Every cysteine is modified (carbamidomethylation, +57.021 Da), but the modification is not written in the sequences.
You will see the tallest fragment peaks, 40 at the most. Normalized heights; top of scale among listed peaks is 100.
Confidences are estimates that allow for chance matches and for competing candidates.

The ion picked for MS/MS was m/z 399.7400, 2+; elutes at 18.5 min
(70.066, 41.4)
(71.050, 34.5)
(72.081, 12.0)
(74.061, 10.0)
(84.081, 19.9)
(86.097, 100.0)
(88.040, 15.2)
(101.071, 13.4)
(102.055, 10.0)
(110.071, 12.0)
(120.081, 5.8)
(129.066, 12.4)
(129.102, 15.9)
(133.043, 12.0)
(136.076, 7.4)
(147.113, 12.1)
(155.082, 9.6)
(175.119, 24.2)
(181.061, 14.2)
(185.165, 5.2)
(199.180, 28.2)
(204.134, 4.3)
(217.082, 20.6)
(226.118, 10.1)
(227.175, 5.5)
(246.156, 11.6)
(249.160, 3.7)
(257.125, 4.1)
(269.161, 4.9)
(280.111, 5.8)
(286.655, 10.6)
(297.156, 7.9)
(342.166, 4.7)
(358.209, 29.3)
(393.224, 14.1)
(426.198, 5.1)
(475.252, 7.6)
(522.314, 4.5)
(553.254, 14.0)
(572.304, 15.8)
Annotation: 147.113 is y1 | 475.252 is y5 | 572.304 is y6 | 286.655 is y6++ | 227.175 is b2 | 129.102 is y1-H2O | 199.180 is a2 | 226.118 is int(PGA) | 297.156 is int(PGAA) | 426.198 is int(PGAAE) | 70.066 is imm P | 84.081 is imm K-NH3 | 86.097 is imm L/I | 102.055 is imm E
Match: IIPGAAEK
Confidence in the match: probable
Share of listed intensity explained: 48%
Cleavages seen: 3 of 7
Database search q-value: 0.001
Precursor neutral mass: 797.465 Da

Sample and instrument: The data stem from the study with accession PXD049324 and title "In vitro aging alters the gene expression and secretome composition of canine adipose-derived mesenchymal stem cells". The sample analysed here came from Canis lupus familiaris. The sample: strain: adipose-derived mesenchymal stem cells; material: secretome (conditioned culture medium); health: healthy donor; medium: serum-free DMEM low glucose, 48 h; extract: TCA/deoxycholate protein precipitation, trypsin digest. enzyme=trypsin. Recorded on Q Exactive Plus.